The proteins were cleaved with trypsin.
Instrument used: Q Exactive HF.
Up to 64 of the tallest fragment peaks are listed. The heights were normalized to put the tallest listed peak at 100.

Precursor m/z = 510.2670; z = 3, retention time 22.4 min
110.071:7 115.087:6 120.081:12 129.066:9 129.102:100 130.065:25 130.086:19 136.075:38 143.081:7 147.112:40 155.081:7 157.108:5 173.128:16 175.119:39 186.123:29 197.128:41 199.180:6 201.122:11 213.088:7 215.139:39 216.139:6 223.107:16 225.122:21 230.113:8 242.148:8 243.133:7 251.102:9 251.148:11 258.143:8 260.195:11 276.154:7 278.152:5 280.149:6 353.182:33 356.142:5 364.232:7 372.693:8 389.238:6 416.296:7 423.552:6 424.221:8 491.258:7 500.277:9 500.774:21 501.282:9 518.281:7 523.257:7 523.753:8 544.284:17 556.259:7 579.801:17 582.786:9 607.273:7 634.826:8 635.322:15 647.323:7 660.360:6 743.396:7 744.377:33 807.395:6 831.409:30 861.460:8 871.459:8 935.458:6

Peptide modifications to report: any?
Modifications to report: none.

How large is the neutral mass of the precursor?
That works out to 1527.779 Da: (m/z − 1.00728) × 3.

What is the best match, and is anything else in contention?
ELQAAGKSPEELEK - 0.99

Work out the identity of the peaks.
y1 +K = 147.112; y2 +E = 276.154; y3 +L = 389.238; y4 +E = 518.281; y5 +E = 647.323; y6 +P = 744.377; y6²⁺ = 372.693; y7 +S = 831.409; y10²⁺ +AGK = 544.284; y11²⁺ +A = 579.801; b2 +EL = 243.133; y1-H2O = 129.102; y1-NH3 = 130.086; y2-H2O = 258.143; y12-H2O²⁺ = 634.826; y12-NH3²⁺ = 635.322; b2-H2O = 225.122; b3-H2O = 353.182; b4-H2O = 424.221; a2 = 215.139; PEE internal = 356.142